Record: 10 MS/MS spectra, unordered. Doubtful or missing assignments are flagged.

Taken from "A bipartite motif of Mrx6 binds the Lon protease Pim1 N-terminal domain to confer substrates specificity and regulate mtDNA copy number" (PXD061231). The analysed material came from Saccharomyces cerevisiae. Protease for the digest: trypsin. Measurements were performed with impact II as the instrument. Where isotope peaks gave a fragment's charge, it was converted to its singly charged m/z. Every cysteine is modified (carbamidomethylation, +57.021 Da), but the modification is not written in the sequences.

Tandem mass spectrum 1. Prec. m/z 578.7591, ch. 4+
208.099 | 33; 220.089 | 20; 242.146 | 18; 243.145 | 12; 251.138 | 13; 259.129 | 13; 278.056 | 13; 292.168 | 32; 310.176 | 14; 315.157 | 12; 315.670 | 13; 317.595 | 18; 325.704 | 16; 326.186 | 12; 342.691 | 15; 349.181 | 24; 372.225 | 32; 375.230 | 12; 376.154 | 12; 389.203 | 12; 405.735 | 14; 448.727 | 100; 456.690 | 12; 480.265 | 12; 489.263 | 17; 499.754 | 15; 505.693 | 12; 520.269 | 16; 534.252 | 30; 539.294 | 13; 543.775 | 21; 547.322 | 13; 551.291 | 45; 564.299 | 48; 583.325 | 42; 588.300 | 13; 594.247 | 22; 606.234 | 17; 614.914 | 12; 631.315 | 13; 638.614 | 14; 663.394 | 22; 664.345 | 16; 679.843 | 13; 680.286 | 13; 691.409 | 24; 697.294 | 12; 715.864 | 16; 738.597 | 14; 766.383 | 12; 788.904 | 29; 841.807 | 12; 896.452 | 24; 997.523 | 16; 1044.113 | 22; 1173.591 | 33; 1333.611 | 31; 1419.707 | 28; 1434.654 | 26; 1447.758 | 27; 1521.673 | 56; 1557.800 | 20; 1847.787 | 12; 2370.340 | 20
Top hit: FSALDPCSTCSGTGM[Oxidation]KPNTHK
Est. probability: 0.90
Modifications: oxidation on M15
Precursor error: +1.8 ppm
Neutral mass: 2311.007 Da
Ions assigned: y14 at 1521.673 | y11 at 1173.591 | y12 at 1333.611 | b5 at 534.252 | y13 at 1434.654 | y10^2 at 543.775 | y6^3 at 242.146 | b6 at 631.315

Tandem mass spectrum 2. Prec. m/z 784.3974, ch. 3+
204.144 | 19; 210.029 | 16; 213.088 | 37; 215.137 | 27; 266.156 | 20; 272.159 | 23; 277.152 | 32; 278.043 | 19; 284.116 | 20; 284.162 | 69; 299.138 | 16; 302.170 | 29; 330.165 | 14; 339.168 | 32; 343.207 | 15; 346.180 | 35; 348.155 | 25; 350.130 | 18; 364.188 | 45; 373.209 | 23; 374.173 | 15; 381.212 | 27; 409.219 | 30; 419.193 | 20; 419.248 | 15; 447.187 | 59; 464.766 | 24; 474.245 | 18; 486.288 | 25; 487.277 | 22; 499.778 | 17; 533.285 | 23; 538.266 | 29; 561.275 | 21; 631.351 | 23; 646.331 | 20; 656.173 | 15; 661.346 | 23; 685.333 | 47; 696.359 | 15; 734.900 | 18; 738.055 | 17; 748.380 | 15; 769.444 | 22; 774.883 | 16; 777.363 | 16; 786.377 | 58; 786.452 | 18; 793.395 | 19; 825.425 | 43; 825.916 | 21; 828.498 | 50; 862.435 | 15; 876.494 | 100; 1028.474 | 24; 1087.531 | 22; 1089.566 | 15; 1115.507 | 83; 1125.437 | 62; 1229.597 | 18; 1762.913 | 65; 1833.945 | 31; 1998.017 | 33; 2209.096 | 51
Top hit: AAPDYALTDLIESDPRFESLK
Est. probability: 0.90
Modifications: none
Precursor error: +0.5 ppm
Neutral mass: 2350.170 Da
Ions assigned: y7 at 876.494 | y15 at 1762.913 | y19 at 2209.096 | y14^2 at 825.425 | y16 at 1833.945 | y6-18^2 at 381.212

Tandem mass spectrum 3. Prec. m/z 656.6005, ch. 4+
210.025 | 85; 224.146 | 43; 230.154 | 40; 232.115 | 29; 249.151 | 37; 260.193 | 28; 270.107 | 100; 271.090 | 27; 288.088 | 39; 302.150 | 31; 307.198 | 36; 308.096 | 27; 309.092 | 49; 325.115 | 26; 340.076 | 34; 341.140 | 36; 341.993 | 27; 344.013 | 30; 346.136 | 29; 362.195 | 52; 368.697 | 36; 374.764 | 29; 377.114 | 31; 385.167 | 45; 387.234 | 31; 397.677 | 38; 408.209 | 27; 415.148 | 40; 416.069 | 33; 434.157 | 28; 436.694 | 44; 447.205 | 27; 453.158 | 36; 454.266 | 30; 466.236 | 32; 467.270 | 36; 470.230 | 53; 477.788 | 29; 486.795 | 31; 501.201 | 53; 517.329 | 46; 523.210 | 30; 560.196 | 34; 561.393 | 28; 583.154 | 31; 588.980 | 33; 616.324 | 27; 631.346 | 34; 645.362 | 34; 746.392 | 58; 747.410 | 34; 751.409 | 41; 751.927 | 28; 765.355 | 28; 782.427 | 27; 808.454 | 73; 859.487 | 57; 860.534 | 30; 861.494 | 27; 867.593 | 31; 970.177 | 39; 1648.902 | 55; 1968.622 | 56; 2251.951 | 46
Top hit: GQGALGYAQYLPGDIFLLTEQQLK
Est. probability: 0.90
Modifications: none
Precursor error: +1.3 ppm
Neutral mass: 2622.373 Da
Ions assigned: y6 at 746.392 | y7 at 859.487 | y13^2 at 751.409 | y5 at 645.362 | b6-18 at 466.236 | y8^2 at 486.795 | y8-18^2 at 477.788 | y2 at 260.193

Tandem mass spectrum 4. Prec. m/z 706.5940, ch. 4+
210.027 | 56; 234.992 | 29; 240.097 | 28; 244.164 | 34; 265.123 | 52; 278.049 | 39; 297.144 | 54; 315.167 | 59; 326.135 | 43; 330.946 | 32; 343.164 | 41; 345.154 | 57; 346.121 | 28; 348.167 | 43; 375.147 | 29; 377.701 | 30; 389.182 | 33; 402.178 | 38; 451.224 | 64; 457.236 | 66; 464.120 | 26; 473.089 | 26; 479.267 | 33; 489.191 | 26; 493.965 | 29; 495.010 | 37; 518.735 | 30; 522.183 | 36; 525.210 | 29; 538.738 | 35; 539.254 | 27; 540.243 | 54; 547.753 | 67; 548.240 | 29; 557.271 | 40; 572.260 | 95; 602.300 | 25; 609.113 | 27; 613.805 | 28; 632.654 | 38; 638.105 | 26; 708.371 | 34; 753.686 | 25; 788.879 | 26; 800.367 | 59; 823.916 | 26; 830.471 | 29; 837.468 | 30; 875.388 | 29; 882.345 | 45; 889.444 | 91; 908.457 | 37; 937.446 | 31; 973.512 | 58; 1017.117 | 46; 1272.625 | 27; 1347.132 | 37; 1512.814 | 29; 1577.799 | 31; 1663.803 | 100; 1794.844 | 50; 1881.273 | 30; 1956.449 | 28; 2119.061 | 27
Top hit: VEDDLLDVFNSSMEQKPVNFNGTPK
Est. probability: 0.90
Modifications: none
Precursor error: +1.3 ppm
Neutral mass: 2822.347 Da
Ions assigned: y15 at 1663.803 | b5 at 572.260 | y16^2 at 889.444 | b7 at 800.367 | y9 at 973.512 | b3-18 at 326.135 | y2 at 244.164 | y14^2 at 788.879

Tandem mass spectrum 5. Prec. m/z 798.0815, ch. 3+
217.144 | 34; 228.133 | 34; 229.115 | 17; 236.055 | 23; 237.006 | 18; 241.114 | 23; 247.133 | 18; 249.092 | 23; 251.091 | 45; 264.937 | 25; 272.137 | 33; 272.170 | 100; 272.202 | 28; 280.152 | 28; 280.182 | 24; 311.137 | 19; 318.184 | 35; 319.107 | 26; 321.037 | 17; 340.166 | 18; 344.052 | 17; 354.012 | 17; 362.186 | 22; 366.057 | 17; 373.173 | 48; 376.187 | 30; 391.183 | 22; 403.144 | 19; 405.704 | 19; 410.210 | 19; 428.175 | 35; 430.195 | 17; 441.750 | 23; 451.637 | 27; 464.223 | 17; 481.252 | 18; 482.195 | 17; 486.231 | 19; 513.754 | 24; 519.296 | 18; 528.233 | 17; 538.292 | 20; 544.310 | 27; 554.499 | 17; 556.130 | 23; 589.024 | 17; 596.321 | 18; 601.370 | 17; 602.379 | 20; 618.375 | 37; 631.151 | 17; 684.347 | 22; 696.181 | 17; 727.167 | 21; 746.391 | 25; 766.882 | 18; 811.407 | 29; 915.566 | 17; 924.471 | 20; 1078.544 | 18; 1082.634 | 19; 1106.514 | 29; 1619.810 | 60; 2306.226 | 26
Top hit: GFILDNISWNSAVEALFKDPR
Est. probability: 0.60
Not ruled out: something else 0.40
Neutral mass: 2391.223 Da
Ions assigned: y2 at 272.170 | y14 at 1619.810 | b3 at 318.184 | y13^2 at 766.882

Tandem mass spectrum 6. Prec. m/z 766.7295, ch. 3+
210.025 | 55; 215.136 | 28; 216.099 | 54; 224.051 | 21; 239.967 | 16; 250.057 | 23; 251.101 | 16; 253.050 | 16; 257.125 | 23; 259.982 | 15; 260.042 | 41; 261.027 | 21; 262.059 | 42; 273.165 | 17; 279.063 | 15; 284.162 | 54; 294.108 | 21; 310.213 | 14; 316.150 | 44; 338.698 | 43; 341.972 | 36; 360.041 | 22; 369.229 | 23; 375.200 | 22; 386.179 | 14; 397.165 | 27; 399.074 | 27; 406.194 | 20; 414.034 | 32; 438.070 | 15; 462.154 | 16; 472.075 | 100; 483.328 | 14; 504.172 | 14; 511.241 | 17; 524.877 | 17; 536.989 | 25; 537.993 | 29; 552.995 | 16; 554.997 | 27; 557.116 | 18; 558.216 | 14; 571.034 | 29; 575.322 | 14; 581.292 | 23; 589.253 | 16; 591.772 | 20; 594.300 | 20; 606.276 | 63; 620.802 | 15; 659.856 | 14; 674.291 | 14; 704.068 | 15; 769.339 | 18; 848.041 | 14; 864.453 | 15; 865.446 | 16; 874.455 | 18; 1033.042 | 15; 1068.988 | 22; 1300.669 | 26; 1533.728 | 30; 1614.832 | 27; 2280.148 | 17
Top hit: NTGAQVIVSGAYWKEADTFLK
Est. probability: 0.60
Not ruled out: something else 0.40
Neutral mass: 2297.167 Da
Ions assigned: b2 at 216.099 | y14 at 1614.832 | y10 at 1300.669 | y15^2 at 864.453 | y19-18^2 at 1033.042

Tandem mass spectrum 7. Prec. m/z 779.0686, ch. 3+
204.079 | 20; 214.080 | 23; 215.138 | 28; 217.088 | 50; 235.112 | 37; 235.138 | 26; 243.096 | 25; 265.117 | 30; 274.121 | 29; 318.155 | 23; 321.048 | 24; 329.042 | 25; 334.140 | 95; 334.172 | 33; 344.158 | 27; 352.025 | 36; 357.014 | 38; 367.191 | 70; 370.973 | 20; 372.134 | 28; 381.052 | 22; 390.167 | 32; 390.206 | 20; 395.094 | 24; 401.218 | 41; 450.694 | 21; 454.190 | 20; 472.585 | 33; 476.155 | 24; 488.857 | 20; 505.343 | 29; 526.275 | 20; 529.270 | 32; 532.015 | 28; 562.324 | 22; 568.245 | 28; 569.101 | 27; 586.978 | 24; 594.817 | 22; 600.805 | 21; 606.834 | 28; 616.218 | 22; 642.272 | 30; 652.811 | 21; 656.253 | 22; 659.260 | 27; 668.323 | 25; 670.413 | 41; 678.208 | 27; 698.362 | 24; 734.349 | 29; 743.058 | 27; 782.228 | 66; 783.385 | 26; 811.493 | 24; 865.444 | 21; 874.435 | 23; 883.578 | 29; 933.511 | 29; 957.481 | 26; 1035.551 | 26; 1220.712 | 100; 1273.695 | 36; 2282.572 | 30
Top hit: SFVAGGVGGVCAVFTGHPFDLIK
Est. probability: 0.60
Not ruled out: something else 0.40
Neutral mass: 2334.184 Da
Ions assigned: b2 at 235.112 | y11 at 1273.695 | b3 at 334.172 | y19-17^2 at 957.481

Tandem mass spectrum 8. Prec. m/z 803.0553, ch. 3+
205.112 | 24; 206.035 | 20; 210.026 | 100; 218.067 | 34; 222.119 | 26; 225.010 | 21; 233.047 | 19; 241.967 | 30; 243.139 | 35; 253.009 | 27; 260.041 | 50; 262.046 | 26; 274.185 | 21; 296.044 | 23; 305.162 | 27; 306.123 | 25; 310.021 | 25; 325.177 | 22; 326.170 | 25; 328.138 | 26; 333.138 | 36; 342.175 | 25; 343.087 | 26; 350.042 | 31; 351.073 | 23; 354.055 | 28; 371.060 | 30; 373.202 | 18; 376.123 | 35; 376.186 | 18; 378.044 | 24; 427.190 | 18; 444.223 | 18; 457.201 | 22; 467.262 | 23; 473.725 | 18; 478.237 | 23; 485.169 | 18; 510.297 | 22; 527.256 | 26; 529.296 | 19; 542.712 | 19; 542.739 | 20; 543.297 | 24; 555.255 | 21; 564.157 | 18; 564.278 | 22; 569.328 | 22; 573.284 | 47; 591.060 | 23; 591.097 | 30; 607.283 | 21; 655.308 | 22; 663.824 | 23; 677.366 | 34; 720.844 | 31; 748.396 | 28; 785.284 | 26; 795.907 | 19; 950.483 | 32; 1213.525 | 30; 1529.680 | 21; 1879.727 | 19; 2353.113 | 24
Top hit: GDDSSHSTALLELMTTAIEPYR
Est. probability: 0.90
Modifications: none
Precursor error: +2.8 ppm
Neutral mass: 2406.144 Da
Ions assigned: y5 at 677.366 | y8 at 950.483 | b12 at 1213.525 | y6 at 748.396 | b13^2 at 663.824 | y4 at 564.278 | b11^2 at 542.739

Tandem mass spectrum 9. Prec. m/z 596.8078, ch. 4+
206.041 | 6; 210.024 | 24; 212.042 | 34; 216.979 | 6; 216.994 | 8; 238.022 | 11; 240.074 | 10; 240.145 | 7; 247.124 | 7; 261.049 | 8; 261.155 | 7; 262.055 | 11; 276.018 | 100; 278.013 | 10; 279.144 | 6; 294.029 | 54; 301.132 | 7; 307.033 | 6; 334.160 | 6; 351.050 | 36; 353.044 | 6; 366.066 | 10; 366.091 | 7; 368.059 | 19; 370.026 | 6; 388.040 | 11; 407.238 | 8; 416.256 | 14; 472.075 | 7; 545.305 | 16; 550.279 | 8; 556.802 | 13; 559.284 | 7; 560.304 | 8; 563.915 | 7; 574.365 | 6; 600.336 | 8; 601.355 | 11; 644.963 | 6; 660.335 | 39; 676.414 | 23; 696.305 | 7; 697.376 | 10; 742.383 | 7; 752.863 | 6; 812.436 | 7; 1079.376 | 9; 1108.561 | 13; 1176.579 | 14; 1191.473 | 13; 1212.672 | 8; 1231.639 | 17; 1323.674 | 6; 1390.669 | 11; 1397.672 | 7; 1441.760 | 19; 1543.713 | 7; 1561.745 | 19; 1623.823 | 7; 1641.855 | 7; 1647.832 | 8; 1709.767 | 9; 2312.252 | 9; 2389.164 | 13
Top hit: VGVHLGLFGNCIKGNGTDEQIR
Est. probability: 0.90
Modifications: only the fixed ones
Precursor error: -1.9 ppm
Neutral mass: 2383.202 Da
Ions assigned: y5 at 660.335 | b7 at 676.414 | y14 at 1561.745 | y4 at 545.305 | y3 at 416.256 | y12 at 1390.669 | y10-18^2 at 550.279 | b16^2 at 812.436 | y14-18 at 1543.713 | y10^2 at 559.284 | b16 at 1623.823 | y13^2 at 752.863

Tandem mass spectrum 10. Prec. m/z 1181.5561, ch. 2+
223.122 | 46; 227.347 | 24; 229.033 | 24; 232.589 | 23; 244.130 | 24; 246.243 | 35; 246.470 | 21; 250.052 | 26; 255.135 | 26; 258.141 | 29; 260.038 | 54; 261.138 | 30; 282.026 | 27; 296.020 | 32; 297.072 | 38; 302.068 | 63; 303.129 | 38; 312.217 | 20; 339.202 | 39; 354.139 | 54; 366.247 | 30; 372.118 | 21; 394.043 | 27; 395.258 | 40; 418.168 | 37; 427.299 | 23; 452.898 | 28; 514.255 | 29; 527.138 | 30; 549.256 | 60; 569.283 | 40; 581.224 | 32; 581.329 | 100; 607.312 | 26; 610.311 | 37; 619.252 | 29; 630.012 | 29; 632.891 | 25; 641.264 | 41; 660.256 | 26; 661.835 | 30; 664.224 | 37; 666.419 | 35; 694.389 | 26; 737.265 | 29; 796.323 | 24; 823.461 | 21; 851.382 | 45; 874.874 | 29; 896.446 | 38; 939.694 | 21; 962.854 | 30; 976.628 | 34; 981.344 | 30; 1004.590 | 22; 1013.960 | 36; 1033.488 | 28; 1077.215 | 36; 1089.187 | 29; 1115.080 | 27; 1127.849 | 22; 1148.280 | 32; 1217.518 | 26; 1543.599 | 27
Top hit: [Gln->pyro-Glu]-QLIKDIEEGTNEASSQSSSNNK
Est. probability: 0.60
Not ruled out: something else 0.40
Neutral mass: 2361.098 Da
Ions assigned: b5 at 581.329 | y5 at 549.256 | y8 at 851.382 | y2-17 at 244.130 | b7 at 823.461